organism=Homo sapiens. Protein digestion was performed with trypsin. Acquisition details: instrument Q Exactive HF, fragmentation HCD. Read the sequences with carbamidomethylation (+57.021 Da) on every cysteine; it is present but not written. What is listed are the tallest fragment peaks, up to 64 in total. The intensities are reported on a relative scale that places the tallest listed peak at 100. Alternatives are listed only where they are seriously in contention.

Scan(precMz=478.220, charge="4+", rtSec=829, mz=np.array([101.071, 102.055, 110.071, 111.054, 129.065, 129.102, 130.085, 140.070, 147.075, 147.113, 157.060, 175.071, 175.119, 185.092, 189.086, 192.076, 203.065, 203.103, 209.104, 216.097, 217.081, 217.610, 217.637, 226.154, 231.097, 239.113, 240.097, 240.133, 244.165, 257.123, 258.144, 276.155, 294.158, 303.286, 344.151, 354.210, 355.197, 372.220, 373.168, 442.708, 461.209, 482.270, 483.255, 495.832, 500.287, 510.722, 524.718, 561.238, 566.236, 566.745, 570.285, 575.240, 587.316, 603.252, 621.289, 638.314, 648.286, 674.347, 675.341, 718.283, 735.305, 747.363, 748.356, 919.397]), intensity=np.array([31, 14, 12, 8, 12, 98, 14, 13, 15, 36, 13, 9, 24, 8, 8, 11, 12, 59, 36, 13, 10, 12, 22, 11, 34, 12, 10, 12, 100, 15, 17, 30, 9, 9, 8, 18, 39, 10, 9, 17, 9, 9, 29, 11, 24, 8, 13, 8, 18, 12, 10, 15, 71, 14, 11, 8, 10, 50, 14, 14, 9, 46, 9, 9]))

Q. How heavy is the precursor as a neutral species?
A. It comes to 1908.851 Da, via (m/z − 1.00728) × 4.

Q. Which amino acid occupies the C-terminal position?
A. It is lysine (K).

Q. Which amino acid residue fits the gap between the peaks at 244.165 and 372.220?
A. The peaks are 128.055 apart, matching glutamine (Q) with residue mass 128.059.

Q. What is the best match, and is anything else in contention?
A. TEKEDDKSDTSSSQQPK - 99%

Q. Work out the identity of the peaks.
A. y2 = 244.17, y1-18 = 129.10, y5 = 587.32, a2 = 203.10, y6 = 674.35, y3-17 = 355.20, y1 = 147.11, b2 = 231.10, imm Q = 101.07, y4-17 = 483.26, y4 = 500.29, y3-18 = 354.21, b10-18^2 = 566.24, int. EK = 258.14, int. SS-28 = 147.08, b10^2 = 575.24, int. QQ = 257.12, b6 = 718.28, y1-17 = 130.09, imm E = 102.06, b5 = 603.25, int. SS-18 = 157.06, b9^2 = 524.72, int. SQ = 216.10, int. SD = 203.07, b10-17^2 = 566.75, int. EK-18 = 240.13, y2-18 = 226.15, y3 = 372.22, int. DT = 217.08, y5-17 = 570.29, y5^2 = 294.16, int. KED = 373.17, int. SS = 175.07, y4-18 = 482.27, int. TS = 189.09

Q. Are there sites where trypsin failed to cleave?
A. 2; cleavage was missed after K3 and K7.

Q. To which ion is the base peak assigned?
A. mz=244.165; ion=y2; description=the last 2 residues (PK), charge 1+

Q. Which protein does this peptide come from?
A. Protein piccolo (PCLO, Q9Y6V0), residues 1339 to 1355.

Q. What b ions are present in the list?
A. b2, b5, b6, b9 and b10.